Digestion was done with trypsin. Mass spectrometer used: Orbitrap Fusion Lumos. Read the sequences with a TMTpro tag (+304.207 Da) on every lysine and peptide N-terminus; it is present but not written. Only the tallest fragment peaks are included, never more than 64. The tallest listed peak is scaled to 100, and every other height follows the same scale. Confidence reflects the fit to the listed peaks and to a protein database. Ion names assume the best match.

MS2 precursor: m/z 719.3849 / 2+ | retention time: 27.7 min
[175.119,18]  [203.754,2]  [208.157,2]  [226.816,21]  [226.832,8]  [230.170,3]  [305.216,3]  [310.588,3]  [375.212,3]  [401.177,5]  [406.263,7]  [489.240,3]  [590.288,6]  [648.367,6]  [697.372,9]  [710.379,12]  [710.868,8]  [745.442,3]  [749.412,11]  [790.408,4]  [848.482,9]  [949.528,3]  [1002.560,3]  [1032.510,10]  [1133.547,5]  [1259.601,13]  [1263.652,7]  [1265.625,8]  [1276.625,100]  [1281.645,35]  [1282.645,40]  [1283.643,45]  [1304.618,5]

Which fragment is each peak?
175.119,y1 +R
489.240,y4 +AQD
590.288,y5 +T
790.408,y7 +TV
1032.510,y9 +NQ
406.263,b1 +T
648.367,b3 +NQ
749.412,b4 +T
848.482,b5 +V
949.528,b6 +T
1263.652,b9 +AQD
401.177,y3-NH3
1002.560,b7-H2O
710.379,prec-H2O^2+
710.868,prec-NH3^2+
305.216,intact tag

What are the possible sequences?
TNQTVTAQDR
Estimated confidence: secure, 99%

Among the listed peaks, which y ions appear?
y1, y4, y5, y7 and y9.

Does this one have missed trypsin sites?
Zero missed sites.

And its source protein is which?
Menaquinone-specific isochorismate synthase (menF, Q6MHQ4), residues 133 to 142.

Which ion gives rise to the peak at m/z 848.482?
The identity of the m/z 848.482 peak is b5: the first 5 residues (TNQTV), charge 1+.